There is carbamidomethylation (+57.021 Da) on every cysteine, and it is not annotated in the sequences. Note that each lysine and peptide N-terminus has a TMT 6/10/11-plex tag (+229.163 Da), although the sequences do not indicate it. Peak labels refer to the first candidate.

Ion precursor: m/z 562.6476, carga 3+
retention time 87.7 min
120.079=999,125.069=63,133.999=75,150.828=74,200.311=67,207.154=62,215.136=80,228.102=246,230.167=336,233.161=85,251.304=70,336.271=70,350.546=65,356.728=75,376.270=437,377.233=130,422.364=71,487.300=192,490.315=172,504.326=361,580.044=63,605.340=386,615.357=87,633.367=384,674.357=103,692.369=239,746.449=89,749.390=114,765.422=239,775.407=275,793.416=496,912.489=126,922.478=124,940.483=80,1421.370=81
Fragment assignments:
mz,ion
376.270,y1+
504.326,y2+
633.367,y3+
746.449,y4+
377.233,b1+
490.315,b2+
605.340,b3+
692.369,b4+
793.416,b5+
940.483,b6+
487.300,y2-NH3+
615.357,y3-H2O+
674.357,b4-H2O+
775.407,b5-H2O+
922.478,b6-H2O+
765.422,a5+
912.489,a6+
120.079,immonium F
230.167,intact tag
Shortlist:
1. FIN[Deamidated]STFLEQK [very strong, 99%]
PTMs: deamidation on N3
Bonds covered: 9 of 9
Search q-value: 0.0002
Species: Mus musculus
Observed mass: 1684.921 Da

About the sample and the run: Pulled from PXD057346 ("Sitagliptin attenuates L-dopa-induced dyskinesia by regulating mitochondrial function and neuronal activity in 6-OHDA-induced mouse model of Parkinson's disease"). Source species: Mus musculus. Sample conditions: run type: fraction series; material: striatum; mixed conditions: vehicle + L-dopa and sitagliptin + L-dopa; fraction: fraction 09. Proteins were digested with trypsin. Measured on Orbitrap Exploris 240 (HCD).